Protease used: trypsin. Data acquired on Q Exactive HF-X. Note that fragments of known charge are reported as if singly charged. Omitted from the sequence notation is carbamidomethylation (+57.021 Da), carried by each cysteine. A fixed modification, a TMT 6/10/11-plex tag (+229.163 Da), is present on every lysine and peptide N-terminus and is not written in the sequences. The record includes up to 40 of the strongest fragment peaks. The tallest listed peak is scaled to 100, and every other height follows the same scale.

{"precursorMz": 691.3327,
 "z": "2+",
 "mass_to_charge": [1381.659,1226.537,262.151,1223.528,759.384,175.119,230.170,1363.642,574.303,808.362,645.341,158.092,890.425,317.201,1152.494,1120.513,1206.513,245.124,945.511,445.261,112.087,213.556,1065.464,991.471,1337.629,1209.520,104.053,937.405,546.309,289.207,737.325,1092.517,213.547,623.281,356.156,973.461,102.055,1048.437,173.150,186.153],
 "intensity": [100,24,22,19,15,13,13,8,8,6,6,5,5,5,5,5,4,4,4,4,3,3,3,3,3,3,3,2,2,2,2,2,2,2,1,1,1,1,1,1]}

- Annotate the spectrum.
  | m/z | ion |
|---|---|
| 175.12 | y1 +R |
| 262.15 | y2 +S |
| 623.28 | y5 +MTE |
| 737.33 | y6 +N |
| 808.36 | y7 +A |
| 937.41 | y8 +E |
| 1065.46 | y9 +Q |
| 317.20 | b1 +S |
| 445.26 | b2 +Q |
| 574.30 | b3 +E |
| 645.34 | b4 +A |
| 759.38 | b5 +N |
| 890.43 | b6 +M |
| 991.47 | b7 +T |
| 1120.51 | b8 +E |
| 158.09 | y1-NH3 |
| 245.12 | y2-NH3 |
| 1048.44 | y9-NH3 |
| 973.46 | b7-H2O |
| 289.21 | a1 |
| 546.31 | a3 |
| 1092.52 | a8 |
| 1381.66 | p |
| 102.06 | imm E |
| 104.05 | imm M |
| 112.09 | imm R-NH3 |
| 230.17 | tag ion |

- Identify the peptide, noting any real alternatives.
  SQEANMTESR, probability 0.99

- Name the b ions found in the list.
  b1, b2, b3, b4, b5, b6, b7 and b8.

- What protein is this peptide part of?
  Exophilin-5 (EXPH5, Q8NEV8), residues 1544 to 1553.

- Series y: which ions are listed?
  y1, y2, y5, y6, y7, y8 and y9.